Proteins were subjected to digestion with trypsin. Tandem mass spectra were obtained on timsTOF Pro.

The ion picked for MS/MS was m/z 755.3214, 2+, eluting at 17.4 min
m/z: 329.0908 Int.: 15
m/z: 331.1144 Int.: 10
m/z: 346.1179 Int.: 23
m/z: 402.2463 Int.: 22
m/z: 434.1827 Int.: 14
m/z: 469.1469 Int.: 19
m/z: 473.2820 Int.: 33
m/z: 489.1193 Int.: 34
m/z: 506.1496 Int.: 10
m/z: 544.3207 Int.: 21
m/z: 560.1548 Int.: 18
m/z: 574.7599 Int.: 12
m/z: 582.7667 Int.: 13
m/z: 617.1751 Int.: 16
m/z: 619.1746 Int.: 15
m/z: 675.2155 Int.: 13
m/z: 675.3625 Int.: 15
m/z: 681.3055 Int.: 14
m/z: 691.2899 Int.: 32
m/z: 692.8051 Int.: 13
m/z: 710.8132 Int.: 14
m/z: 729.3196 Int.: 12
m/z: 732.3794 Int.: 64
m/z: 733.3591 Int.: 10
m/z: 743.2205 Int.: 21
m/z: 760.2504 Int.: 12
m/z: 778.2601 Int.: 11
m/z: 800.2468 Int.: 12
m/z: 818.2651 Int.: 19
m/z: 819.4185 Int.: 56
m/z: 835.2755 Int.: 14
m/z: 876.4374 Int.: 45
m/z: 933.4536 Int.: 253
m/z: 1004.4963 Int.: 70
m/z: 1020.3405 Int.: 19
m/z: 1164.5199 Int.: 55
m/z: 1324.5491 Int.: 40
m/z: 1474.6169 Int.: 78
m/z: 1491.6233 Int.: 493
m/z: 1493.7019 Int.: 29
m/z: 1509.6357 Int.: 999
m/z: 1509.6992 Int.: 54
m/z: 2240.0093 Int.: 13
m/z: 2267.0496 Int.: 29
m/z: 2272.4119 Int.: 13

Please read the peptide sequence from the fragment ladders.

The uncharged mass of the precursor at m/z 755.3214 (2+) is 1508.628 Da.

We read the y series from the C-terminus, starting from water plus a proton (19.018):
y 402.2463: +383.2285 = unidentified residues
y 473.2820: +71.0357 = A
y 544.3207: +71.0387 = A
y 675.3625: +131.0418 = M
y 732.3794: +57.0169 = G
y 819.4185: +87.0391 = S
y 876.4374: +57.0189 = G
y 933.4536: +57.0162 = G
y 1004.4963: +71.0427 = A
y 1164.5199: +160.0236 = C(+57.02)
y 1324.5491: +160.0292 = C(+57.02)
From the final y ion to the full peptide (MH+): 185.09 = a gap that may be A + N, or G + Q (this step gives no order)

b series (read from the N-terminus; start 1.007, a proton):
b 346.1179: +345.1106 = unidentified residues
b 506.1496: +160.0317 = C(+57.02)
b 778.2601: +272.1105 = unidentified residues
b 835.2755: +57.0154 = G

From these steps alone: [185.09]C(+57.02)C(+57.02)AGGSGMAA[383.2285].

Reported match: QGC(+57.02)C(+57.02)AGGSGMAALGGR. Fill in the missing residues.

QG accounts for the 185.09 gap (calc. 185.080).
LGGR accounts for the 383.2285 gap (calc. 383.228).
The whole peptide comes to 1508.628 Da, against 1508.628 measured.

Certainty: 99%
Peaks accounted for:
- 402.25: y4
- 473.28: y5
- 544.32: y6
- 675.36: y7
- 732.38: y8
- 819.42: y9
- 876.44: y10
- 933.45: y11
- 1004.50: y12
- 1164.52: y13
- 582.77: y13++
- 1324.55: y14
- 691.29: y15++
- 346.12: b3
- 506.15: b4
- 778.26: b8
- 835.28: b9
- 329.09: b3-NH3
- 489.12: b4-NH3
- 560.15: b5-NH3
- 617.18: b6-NH3
- 760.25: b8-H2O
- 818.27: b9-NH3
- 1020.34: b11-NH3
- 1509.64: parent